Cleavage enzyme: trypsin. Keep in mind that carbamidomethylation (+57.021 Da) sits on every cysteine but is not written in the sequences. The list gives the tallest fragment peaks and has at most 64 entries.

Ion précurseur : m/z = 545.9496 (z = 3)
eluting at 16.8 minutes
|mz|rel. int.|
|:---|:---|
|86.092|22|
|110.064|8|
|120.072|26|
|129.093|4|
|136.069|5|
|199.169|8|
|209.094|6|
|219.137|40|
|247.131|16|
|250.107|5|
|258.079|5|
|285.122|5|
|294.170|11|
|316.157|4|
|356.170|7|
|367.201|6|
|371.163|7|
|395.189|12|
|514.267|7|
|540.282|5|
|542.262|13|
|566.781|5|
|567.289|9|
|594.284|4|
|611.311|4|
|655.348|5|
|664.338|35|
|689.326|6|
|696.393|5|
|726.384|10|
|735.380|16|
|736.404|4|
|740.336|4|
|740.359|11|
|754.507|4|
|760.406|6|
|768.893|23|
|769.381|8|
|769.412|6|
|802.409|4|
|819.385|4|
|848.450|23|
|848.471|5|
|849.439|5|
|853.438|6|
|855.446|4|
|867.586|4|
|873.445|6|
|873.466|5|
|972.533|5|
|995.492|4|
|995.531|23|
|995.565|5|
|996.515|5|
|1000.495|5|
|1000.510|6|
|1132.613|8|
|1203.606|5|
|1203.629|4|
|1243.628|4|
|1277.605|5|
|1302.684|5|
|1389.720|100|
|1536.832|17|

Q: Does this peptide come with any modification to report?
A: None.

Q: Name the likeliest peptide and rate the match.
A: {"VFSVAHFLAPCIFK": "very strong, 99%"}

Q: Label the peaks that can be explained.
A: 567.289 y4+ | 664.338 y5+ | 735.380 y6+ | 848.471 y7+ | 995.531 y8+ | 1132.613 y9+ | 1203.629 y10+ | 1302.684 y11+ | 1389.720 y12+ | 1536.832 y13+ | 768.893 y13++ | 972.533 b9+ | 760.406 y13-NH3++ | 316.157 b3-H2O+ | 540.282 prec-NH3+++ | 356.170 int AHF

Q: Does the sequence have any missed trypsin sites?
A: No missed sites.

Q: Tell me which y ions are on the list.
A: y4, y5, y6, y7, y8, y9, y10, y11, y12 and y13.

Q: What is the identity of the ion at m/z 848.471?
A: Peak m/z 848.471 -> y7+: the last 7 residues (LAPCIFK), charge 1+.

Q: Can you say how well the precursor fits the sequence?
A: The m/z should be 545.9620 in theory, so the error is -22.8 ppm.